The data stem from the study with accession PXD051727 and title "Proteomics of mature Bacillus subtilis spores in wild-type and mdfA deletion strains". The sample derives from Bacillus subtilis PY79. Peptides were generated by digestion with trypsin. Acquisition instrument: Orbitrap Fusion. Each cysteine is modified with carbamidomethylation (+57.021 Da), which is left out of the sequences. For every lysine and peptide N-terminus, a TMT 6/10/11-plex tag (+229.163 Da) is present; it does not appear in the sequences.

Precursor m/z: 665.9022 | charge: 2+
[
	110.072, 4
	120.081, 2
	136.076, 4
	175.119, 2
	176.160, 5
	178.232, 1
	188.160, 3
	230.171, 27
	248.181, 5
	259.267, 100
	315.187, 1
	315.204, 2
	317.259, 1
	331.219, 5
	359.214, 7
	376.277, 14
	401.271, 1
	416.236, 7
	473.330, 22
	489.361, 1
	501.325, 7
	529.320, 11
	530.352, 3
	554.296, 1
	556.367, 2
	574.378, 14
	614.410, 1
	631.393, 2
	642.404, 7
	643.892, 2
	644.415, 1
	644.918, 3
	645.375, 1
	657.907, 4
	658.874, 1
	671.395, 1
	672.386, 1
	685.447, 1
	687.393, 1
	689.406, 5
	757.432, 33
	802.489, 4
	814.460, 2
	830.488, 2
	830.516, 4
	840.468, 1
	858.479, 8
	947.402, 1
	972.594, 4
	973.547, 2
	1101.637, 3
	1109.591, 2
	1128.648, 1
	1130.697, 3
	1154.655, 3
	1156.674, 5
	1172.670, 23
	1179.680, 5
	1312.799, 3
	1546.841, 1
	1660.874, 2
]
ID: EGLLDTPK, 99%
Chemical formula: C54[13C]8H105N11[15N]2O18
Mass error: -0.8 ppm
Explained intensity: 46%
Bonds covered: 7 of 7
Precursor neutral mass: 1329.790 Da
Residues whose order the peaks leave open: none
Peak labels:
- 757.432: b(5)
- 230.171: tag ion
- 473.330: y(2)
- 574.378: y(3)
- 376.277: y(1)
- 529.320: b(3)
- 858.479: b(6)
- 416.236: b(2)
- 501.325: a(3)
- 359.214: b(1)
- 642.404: b(4)
- 689.406: y(4)
- 331.219: a(1)
- 802.489: y(5)
- 972.594: y(7)
- 830.488: a(6)
- 556.367: y(3)-H2O
- 614.410: a(4)
- 840.468: b(6)-H2O
- 671.395: y(4)-H2O